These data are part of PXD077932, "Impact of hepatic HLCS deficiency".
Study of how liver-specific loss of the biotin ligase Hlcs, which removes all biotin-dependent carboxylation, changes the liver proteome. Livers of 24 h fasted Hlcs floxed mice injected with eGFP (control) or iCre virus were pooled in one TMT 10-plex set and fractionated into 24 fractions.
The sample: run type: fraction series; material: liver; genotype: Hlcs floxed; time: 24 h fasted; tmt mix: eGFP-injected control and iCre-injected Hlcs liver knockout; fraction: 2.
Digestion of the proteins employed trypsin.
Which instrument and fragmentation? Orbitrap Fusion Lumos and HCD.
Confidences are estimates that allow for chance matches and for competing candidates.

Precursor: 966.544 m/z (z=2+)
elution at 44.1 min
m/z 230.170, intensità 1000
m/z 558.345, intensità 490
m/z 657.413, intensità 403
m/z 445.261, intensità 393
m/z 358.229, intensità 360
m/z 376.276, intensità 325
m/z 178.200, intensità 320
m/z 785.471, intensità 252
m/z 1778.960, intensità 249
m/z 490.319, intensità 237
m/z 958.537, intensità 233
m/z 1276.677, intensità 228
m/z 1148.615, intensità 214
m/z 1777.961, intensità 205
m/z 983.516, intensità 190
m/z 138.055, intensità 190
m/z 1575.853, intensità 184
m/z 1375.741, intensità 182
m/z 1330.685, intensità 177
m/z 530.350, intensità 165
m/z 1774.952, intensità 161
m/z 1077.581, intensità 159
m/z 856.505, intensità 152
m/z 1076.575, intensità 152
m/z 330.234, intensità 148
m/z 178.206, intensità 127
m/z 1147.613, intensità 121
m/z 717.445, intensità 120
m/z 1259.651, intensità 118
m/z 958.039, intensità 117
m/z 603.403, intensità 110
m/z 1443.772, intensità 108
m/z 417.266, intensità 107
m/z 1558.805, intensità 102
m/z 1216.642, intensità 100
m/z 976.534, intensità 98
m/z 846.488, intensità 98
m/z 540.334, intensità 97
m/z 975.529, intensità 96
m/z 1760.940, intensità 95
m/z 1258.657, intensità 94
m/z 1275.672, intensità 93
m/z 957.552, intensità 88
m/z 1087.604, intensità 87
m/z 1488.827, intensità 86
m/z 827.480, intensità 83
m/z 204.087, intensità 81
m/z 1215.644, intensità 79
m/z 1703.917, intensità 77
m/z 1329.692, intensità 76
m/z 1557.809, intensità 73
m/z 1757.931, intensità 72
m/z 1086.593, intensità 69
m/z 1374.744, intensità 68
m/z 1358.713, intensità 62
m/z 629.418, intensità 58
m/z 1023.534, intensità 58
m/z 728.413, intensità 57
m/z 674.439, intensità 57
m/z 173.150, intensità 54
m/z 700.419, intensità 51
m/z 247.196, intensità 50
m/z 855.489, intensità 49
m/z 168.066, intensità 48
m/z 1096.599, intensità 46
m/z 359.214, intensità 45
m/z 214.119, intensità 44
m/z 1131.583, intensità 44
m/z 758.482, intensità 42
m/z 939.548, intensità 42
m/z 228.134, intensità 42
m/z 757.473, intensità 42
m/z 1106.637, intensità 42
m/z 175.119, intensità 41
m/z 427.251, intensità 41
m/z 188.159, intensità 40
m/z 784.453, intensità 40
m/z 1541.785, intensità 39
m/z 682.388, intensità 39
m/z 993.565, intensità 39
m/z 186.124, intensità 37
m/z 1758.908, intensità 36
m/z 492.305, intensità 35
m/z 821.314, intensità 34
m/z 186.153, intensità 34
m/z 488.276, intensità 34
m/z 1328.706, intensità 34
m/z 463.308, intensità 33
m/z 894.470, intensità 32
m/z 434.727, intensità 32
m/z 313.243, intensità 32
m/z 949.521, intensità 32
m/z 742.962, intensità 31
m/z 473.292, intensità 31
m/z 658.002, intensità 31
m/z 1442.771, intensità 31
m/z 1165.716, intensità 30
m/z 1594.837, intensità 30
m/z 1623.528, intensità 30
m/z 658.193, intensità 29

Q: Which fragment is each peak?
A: 230.170 = cleaved tag, 558.345 = b3, 657.413 = b4, 445.261 = b2, 358.229 = b1, 376.276 = y1, 785.471 = b5, 490.319 = y2, 958.537 = precursor-NH3^2 isotope, 530.350 = a3, 1077.581 = y7 isotope, 856.505 = b6, 1076.575 = y7, 330.234 = a1, 1147.613 = y8, 717.445 = y4, 1259.651 = y9-NH3 isotope, 958.039 = precursor-NH3^2, 603.403 = y3, 417.266 = a2, 1216.642 = b9 isotope, 976.534 = y6 isotope, 846.488 = y5, 540.334 = b3-H2O, 975.529 = y6, 1258.657 = y9-NH3, 1275.672 = y9, 957.552 = b7, 1087.604 = b8 isotope, 1215.644 = b9, 1329.692 = b10, 1086.593 = b8, 1374.744 = y10, 629.418 = a4, 700.419 = y4-NH3, 939.548 = b7-H2O, 228.134 = int VQ, 757.473 = a5, 427.251 = b2-H2O, 473.292 = y2-NH3, 1442.771 = b11

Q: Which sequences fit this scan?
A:
1) [TMT6plex]-QSLVQATEENLNK[TMT6plex] - almost certain

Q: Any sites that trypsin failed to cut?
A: There are none.

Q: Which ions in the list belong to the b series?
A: b1, b2, b3, b4, b5, b6, b7, b8, b9, b10 and b11.